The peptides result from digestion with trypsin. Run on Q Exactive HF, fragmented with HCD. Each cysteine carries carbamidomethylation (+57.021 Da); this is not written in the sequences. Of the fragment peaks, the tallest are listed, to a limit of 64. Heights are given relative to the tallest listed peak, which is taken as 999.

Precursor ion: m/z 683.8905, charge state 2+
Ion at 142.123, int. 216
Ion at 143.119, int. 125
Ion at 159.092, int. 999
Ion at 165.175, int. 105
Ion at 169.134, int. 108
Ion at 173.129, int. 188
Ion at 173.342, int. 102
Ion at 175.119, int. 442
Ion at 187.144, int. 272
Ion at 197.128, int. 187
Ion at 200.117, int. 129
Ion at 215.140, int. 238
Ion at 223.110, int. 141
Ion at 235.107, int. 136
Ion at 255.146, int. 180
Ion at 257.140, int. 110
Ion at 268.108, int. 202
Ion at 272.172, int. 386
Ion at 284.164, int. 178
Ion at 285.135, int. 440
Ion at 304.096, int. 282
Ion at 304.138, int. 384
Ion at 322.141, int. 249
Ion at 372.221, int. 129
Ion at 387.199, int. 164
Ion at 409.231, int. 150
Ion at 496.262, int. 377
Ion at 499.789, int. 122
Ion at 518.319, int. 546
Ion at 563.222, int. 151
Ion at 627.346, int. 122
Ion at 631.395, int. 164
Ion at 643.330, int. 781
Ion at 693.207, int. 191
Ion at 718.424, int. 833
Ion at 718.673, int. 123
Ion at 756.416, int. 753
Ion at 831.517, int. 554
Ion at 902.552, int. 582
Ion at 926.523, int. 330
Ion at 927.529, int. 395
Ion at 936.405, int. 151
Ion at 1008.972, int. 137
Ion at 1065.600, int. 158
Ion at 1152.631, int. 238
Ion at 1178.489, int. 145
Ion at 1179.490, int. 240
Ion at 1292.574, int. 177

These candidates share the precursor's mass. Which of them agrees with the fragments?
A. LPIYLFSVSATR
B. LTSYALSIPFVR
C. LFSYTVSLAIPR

(B)
Ion matches (b and y): 2 for A, 10 for B and 3 for C.

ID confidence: very high, 99%
Ions assigned: {"718.424": "y6", "902.552": "y8", "831.517": "y7", "518.319": "y4", "175.119": "y1", "187.144": "a2", "322.141": "int. SYA", "215.140": "b2", "1152.631": "y10", "197.128": "b2-H2O", "284.164": "b3-H2O", "631.395": "y5", "1065.600": "y9", "627.346": "y11(2+)"}
Probably mixed in: FHDYLGDSWGILFSHPR, charge 3, m/z 683.00; its peaks: y2 272.172, b2 285.135, y3 409.231, y4 496.262, b4 563.222, y5 643.330, y6 756.416, y8 926.523, b10 1178.489